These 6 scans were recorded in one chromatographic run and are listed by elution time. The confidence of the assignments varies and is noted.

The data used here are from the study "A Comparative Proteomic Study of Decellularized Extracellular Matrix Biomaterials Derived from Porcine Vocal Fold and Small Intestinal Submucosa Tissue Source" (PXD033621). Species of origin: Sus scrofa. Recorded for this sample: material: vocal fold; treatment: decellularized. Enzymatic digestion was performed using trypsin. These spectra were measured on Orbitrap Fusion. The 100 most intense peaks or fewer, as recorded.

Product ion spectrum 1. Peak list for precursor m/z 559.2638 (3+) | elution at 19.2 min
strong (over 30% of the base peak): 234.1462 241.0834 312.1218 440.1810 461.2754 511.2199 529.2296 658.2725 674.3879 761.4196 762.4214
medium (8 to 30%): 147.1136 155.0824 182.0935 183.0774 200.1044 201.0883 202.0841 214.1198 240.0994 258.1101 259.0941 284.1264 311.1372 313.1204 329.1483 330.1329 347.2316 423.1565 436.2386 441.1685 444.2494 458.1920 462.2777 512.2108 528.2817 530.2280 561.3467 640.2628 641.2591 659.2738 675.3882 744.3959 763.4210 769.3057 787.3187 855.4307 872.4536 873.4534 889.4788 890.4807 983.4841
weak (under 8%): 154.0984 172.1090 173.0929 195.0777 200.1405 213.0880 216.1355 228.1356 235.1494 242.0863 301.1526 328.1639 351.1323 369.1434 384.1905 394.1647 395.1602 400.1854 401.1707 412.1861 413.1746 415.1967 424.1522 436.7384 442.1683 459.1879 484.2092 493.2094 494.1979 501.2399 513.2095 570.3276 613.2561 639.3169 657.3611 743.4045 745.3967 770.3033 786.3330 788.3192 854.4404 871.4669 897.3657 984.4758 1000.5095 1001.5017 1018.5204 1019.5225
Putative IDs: {"QAEEAEEQSNVNLSK": "99%"}
Chemical formula: C67H110N20O30
Fragment annotation: [(147.1136, "y1"), (172.1090, "a2"), (173.0929, "internal-AE-CO"), (182.0935, "b2-H2O"), (183.0774, "b2-NH3"), (200.1044, "b2"), (200.1405, "internal-NL-CO"), (201.0883, "internal-AE"), (202.0841, "internal-SN"), (214.1198, "internal-NV"), (216.1355, "y2-H2O"), (228.1356, "internal-NL"), (234.1462, "y2"), (235.1494, "y2 isotope"), (240.0994, "internal-EQ-H2O"), (241.0834, "internal-EE-H2O"), (242.0863, "internal-EE-H2O isotope"), (258.1101, "internal-EQ"), (259.0941, "internal-EE"), (301.1526, "a3"), (311.1372, "b3-H2O"), (312.1218, "b3-NH3"), (328.1639, "internal-NVN"), (329.1483, "b3"), (330.1329, "internal-AEE"), (347.2316, "y3"), (401.1707, "internal-AEEA"), (415.1967, "internal-SNVN"), (436.2386, "y8-H2O++"), (436.7384, "y8-H2O++ isotope"), (440.1810, "b4-H2O"), (441.1685, "b4-NH3"), (442.1683, "b4-NH3 isotope"), (444.2494, "y4-NH3"), (458.1920, "b4"), (459.1879, "internal-EQSN"), (461.2754, "y4"), (462.2777, "y4 isotope"), (511.2199, "b5-H2O"), (529.2296, "b5"), (530.2280, "b5 isotope"), (640.2628, "b6-H2O"), (657.3611, "y6-NH3"), (658.2725, "b6"), (659.2738, "b6 isotope"), (674.3879, "y6"), (675.3882, "y6 isotope"), (743.4045, "y7-H2O"), (744.3959, "y7-NH3"), (745.3967, "y7-NH3 isotope"), (761.4196, "y7"), (762.4214, "y7 isotope"), (763.4210, "y7 2nd isotope"), (769.3057, "b7-H2O"), (770.3033, "b7-H2O isotope"), (787.3187, "b7"), (788.3192, "b7 isotope"), (871.4669, "y8-H2O"), (872.4536, "y8-NH3"), (873.4534, "y8-NH3 isotope"), (889.4788, "y8"), (890.4807, "y8 isotope"), (897.3657, "b8-H2O"), (1000.5095, "y9-H2O"), (1001.5017, "y9-NH3"), (1018.5204, "y9"), (1019.5225, "y9 isotope")]

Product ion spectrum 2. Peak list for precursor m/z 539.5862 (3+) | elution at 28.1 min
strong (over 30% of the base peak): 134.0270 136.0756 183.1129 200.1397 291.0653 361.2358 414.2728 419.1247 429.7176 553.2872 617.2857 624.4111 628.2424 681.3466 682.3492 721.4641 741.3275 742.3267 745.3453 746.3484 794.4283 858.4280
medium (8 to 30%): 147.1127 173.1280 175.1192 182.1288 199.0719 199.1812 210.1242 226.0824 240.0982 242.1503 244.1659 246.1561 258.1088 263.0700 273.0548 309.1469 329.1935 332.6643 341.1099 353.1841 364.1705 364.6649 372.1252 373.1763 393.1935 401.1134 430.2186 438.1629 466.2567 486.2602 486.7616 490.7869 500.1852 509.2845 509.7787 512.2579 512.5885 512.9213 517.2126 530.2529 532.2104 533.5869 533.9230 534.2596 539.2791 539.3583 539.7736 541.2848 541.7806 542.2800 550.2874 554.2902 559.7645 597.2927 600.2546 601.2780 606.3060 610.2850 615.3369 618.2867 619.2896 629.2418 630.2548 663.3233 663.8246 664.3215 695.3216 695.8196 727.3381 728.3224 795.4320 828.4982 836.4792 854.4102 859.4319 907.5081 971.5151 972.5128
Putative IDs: {"QVC[Carboxymethyl]EQLIQSHM[Oxidation]AR": "99%"}
Chemical formula: C65H109N21O23S2
Fragment annotation: [(175.1192, "y1"), (200.1397, "a2"), (210.1242, "b2-H2O"), (240.0982, "internal-EQ-H2O"), (242.1503, "internal-QL"), (246.1561, "y2"), (258.1088, "internal-EQ"), (263.0700, "internal-C[Carboxymethyl]E-CO"), (273.0548, "internal-C[Carboxymethyl]E-H2O"), (291.0653, "internal-C[Carboxymethyl]E"), (309.1469, "y5++"), (329.1935, "y3-CH4SO"), (364.1705, "y6-H2O++"), (364.6649, "y6-NH3++"), (372.1252, "b3-NH3"), (373.1763, "y6++"), (393.1935, "y3"), (401.1134, "internal-C[Carboxymethyl]EQ-H2O"), (419.1247, "internal-C[Carboxymethyl]EQ"), (429.7176, "y7++"), (430.2186, "y7++ isotope"), (466.2567, "y4-CH4SO"), (486.2602, "y8++"), (486.7616, "y8++ isotope"), (500.1852, "b4-H2O"), (530.2529, "y4"), (532.2104, "internal-C[Carboxymethyl]EQL"), (533.5869, "precursor-H2O+++"), (533.9230, "precursor-H2O+++ isotope"), (534.2596, "precursor-H2O+++ 2nd isotope"), (541.2848, "y9-H2O++"), (541.7806, "y9-NH3++"), (542.2800, "y9-NH3++ isotope"), (550.2874, "y9++"), (553.2872, "y5-CH4SO"), (554.2902, "y5-CH4SO isotope"), (600.2546, "y5-NH3"), (617.2857, "y5"), (618.2867, "y5 isotope"), (619.2896, "y5 2nd isotope"), (628.2424, "b5-H2O"), (629.2418, "b5-H2O isotope"), (663.3233, "y11-CH4SO++"), (663.8246, "y11-CH4SO++ isotope"), (664.3215, "y11-CH4SO++ 2nd isotope"), (681.3466, "y6-CH4SO"), (682.3492, "y6-CH4SO isotope"), (695.3216, "y11++"), (695.8196, "y11++ isotope"), (727.3381, "y6-H2O"), (728.3224, "y6-NH3"), (741.3275, "b6-H2O"), (742.3267, "b6-H2O isotope"), (745.3453, "y6"), (746.3484, "y6 isotope"), (794.4283, "y7-CH4SO"), (795.4320, "y7-CH4SO isotope"), (854.4102, "b7-H2O"), (858.4280, "y7"), (859.4319, "y7 isotope"), (971.5151, "y8"), (972.5128, "y8 isotope")]

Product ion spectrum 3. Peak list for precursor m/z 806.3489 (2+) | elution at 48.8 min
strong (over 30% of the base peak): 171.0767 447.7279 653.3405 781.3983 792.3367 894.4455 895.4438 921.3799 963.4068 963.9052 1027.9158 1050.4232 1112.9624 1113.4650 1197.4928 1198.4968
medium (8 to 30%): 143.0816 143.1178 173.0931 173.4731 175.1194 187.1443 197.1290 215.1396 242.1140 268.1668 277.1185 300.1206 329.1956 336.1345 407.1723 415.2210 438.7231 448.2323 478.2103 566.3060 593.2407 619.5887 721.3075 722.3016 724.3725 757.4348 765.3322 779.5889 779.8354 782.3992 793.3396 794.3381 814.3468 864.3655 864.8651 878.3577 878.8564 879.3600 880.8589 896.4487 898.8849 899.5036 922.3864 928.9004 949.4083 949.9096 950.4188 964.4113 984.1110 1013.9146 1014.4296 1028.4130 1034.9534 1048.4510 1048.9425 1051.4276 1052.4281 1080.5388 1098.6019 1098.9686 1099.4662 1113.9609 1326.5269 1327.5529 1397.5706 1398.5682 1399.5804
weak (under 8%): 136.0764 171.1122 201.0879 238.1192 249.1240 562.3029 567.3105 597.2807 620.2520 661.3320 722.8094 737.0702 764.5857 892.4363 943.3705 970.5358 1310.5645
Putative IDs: {"LTAEFEEAQDAAC[Carboxymethyl]R": "99%"}
Chemical formula: C66H102N18O27S
Fragment annotation: [(175.1194, "y1"), (187.1443, "a2"), (197.1290, "b2-H2O"), (215.1396, "b2"), (268.1668, "b3-H2O"), (336.1345, "y2"), (407.1723, "y3"), (415.2210, "b4"), (478.2103, "y4"), (593.2407, "y5"), (721.3075, "y6"), (792.3367, "y7"), (793.3396, "y7 isotope"), (794.3381, "y7 2nd isotope"), (921.3799, "y8"), (922.3864, "y8 isotope"), (1050.4232, "y9"), (1051.4276, "y9 isotope"), (1052.4281, "y9 2nd isotope"), (1197.4928, "y10"), (1198.4968, "y10 isotope"), (1326.5269, "y11"), (1397.5706, "y12"), (1398.5682, "y12 isotope"), (1399.5804, "y12 2nd isotope")]

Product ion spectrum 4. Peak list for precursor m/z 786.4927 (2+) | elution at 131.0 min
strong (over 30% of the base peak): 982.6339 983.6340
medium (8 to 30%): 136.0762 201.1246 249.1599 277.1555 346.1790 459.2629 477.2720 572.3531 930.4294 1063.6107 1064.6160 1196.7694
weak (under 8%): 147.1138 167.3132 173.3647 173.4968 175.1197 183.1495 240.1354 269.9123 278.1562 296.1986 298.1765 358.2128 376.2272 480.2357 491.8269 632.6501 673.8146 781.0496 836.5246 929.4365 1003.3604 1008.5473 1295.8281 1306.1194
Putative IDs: {"LYVTIPLSLVLNVK": "90%"}
Chemical formula: C76H130N16O19
Fragment annotation: [(136.0762, "imm. Y"), (147.1138, "y1"), (201.1246, "internal-VT"), (249.1599, "a2"), (277.1555, "b2"), (278.1562, "b2 isotope"), (298.1765, "internal-PLS"), (358.2128, "b3-H2O"), (376.2272, "b3"), (459.2629, "b4-H2O"), (477.2720, "b4"), (491.8269, "y9++"), (572.3531, "b5-H2O"), (982.6339, "y9"), (983.6340, "y9 isotope"), (1196.7694, "y11"), (1295.8281, "y12")]

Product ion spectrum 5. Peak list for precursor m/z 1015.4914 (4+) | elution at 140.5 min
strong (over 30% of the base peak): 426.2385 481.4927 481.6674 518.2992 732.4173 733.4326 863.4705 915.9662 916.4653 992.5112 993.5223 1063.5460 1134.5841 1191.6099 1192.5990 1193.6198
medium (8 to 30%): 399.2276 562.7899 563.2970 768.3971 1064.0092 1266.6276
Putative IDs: {"EELDKYWSQQIEESTSVVTSQSAEIGAAEMTLTELR": "60%"}
Fragment annotation: [(518.2992, "y4"), (732.4173, "y6"), (863.4705, "y7"), (992.5112, "y8"), (993.5223, "y8 isotope"), (1063.5460, "y9"), (1134.5841, "y10"), (1191.6099, "y11")]

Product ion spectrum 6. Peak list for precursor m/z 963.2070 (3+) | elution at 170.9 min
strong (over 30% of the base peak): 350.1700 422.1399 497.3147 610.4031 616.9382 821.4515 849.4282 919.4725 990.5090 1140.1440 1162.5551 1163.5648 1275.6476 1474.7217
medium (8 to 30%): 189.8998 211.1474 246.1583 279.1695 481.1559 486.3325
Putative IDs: {"AAQLLLPQLPLAALQALGDAASC[Carboxymethyl]QLLAR": "90%"}
Chemical formula: C128H219N35O38S
Fragment annotation: [(211.1474, "internal-LP"), (246.1583, "y2"), (497.3147, "b5"), (610.4031, "b6"), (919.4725, "y8"), (990.5090, "y9"), (1162.5551, "y11"), (1163.5648, "y11 isotope"), (1275.6476, "y12"), (1474.7217, "y14")]